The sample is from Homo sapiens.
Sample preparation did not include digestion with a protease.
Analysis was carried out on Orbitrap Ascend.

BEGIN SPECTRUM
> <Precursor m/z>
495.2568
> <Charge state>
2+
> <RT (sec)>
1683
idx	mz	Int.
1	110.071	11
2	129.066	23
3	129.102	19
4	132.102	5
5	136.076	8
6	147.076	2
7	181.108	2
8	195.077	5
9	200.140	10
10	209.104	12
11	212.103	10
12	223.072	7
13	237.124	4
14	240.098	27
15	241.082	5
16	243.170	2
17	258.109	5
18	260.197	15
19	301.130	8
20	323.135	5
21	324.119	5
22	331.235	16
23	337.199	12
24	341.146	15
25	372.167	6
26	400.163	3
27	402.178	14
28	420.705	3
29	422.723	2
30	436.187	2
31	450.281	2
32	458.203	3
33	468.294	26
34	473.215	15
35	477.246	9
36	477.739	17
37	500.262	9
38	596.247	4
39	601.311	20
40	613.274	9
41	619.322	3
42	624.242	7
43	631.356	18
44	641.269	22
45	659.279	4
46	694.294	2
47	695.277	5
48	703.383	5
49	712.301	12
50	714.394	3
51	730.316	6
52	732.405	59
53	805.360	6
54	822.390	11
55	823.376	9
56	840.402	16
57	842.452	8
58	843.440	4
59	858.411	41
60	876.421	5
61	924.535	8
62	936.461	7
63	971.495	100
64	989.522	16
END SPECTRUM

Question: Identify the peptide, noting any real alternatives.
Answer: {"EQTYHAKL": "99%"}

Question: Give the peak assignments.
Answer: {"y1": 132.102, "y2": 260.197, "y3": 331.235, "y4": 468.294, "y5": 631.356, "y6": 732.405, "b2": 258.109, "b5": 659.279, "b6": 730.316, "b7": 858.411, "y2-17": 243.170, "y4-18": 450.281, "y6-18": 714.394, "y7-18": 842.452, "y7-17": 843.440, "b2-18": 240.098, "b2-17": 241.082, "b3-18": 341.146, "b5-18": 641.269, "b6-18": 712.301, "b7-18": 840.402, "b7-18^2": 420.705, "int(HA-28)": 181.108, "int(AK)": 200.140, "int(HA)": 209.104, "int(YH)": 301.130, "int(HAK)": 337.199, "int(YHA)": 372.167, "int(TYH)": 402.178, "int(TYHA)": 473.215, "int(YHAK)": 500.262, "imm(H)": 110.071, "imm(Y)": 136.076}